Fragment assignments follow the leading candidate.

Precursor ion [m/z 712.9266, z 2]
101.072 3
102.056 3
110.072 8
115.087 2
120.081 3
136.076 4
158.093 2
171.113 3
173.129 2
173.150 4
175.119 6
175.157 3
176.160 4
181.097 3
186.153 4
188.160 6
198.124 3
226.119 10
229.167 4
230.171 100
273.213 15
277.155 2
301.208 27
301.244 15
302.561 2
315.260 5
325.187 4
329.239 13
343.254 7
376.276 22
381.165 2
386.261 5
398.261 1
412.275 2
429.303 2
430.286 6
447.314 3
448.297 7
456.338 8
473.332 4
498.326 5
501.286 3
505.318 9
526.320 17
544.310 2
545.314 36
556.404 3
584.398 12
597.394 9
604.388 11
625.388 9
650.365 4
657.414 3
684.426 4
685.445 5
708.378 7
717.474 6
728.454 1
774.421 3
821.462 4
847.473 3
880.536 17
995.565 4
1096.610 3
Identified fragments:
tag ion	230.171
b3	545.314
y1	376.276
y5	880.536
a1	301.244
b1	329.239
y3	604.388
y2	505.318
b4	708.378
b2	430.286
y4	717.474
Y immonium	136.076
y6	995.565
b5	821.462
y7	1096.610
E immonium	102.056
b2-H2O	412.275
Proposed peptide: (tmt)-VTN(deam)YIVEK(tmt)
Posterior probability: 0.99
Competing matches: none
PTMs: a TMT 6/10/11-plex tag on the N-terminus, deamidation on N3 and a TMT 6/10/11-plex tag on K8; Chemical formula: C60[13C]8H111N11[15N]2O19; Error: +4.1 ppm; Intensity explained: 51%; Cleavages seen: 7 of 7; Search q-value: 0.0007; Organism: Mus musculus; Stretches of unproven order: none

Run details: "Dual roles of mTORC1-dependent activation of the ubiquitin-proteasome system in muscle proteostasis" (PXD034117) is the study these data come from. Origin (species): Mus musculus. Experimental condition: material: skeletal muscle. The peptides result from digestion with trypsin. Instrument used: Q Exactive HF.